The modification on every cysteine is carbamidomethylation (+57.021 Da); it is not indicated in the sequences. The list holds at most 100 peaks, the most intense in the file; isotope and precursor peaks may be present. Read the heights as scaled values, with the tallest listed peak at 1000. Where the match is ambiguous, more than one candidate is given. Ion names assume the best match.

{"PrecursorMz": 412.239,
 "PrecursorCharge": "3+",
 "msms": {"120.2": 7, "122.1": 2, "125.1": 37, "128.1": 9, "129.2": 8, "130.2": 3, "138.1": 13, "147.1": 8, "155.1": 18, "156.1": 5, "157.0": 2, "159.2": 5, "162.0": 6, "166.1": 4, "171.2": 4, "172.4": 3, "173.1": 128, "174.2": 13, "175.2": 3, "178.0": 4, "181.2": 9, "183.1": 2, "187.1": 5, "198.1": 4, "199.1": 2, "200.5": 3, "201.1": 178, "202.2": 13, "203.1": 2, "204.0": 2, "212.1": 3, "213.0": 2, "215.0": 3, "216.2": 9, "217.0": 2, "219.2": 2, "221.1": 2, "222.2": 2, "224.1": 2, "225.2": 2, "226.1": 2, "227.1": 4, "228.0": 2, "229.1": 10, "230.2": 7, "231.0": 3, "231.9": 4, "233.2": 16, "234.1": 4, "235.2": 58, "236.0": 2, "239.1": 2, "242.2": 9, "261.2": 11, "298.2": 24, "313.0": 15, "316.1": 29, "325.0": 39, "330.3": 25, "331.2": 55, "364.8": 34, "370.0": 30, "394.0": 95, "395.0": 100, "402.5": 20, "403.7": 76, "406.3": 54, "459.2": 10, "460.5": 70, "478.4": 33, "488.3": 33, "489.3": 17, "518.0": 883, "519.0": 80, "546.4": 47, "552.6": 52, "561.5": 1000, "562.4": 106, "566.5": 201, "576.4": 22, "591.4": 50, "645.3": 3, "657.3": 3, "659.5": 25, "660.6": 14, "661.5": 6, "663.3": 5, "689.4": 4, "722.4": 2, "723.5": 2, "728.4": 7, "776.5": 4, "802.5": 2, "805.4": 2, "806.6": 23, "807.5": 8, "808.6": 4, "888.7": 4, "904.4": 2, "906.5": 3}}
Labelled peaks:
331.2: y3
546.4: y5
659.5: y6
330.3: y6^2+
806.6: y7
403.7: y7^2+
460.5: y8^2+
518.0: y9^2+
561.5: y10^2+
201.1: b2
316.1: b3
576.4: b5
395.0: y7-H2O^2+
298.2: b3-H2O
173.1: a2
406.3: p-H2O^3+
660.6: y6 M+1
807.5: y7 M+1
Candidate: LSDIFLSKPSK
Confidence: near certain
Chemical formula: C57H95N13O17
Matched intensity: 69%
Backbone bonds with an ion: 7 of 10
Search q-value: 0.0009
Measured neutral mass: 1233.695 Da
Order taken from the database: S7-K8, P9-K11

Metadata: The analysed material came from Saccharomyces cerevisiae. The sample: material: Snf2-GFP affinity purification; extract: GFP nanobody pull-down, in-gel trypsin digest. Digestion was done with trypsin. Note that the instrument was Orbitrap Fusion. Fragment masses are of low resolution, good to about 0.5 m/z.